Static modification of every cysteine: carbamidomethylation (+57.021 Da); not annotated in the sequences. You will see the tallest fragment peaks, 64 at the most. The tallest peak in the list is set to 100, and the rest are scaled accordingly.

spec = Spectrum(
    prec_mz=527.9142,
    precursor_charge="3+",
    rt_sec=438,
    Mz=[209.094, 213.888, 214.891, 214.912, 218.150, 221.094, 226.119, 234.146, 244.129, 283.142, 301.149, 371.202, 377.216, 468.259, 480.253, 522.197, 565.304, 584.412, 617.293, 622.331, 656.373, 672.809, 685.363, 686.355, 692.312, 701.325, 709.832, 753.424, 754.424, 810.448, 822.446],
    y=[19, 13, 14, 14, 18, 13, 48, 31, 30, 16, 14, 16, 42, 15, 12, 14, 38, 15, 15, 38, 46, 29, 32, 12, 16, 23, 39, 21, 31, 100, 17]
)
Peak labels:
m/z 221.094: b2
m/z 226.119: y4-NH3++
m/z 234.146: y2
m/z 371.202: y3
m/z 468.259: y4
m/z 480.253: y8++
m/z 565.304: y5
m/z 617.293: y10++
m/z 622.331: y6
m/z 672.809: y11-NH3++
m/z 701.325: y12-NH3++
m/z 709.832: y12++
m/z 822.446: y7
Candidates:
1) YGQNCHK[Lactyl]GPPHSK (75%)
Observed mass: 1580.721 Da

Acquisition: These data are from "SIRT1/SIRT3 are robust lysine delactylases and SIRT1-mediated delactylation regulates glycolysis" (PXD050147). organism=Homo sapiens. Protease: trypsin. How were the spectra acquired? On Q Exactive HF, using HCD.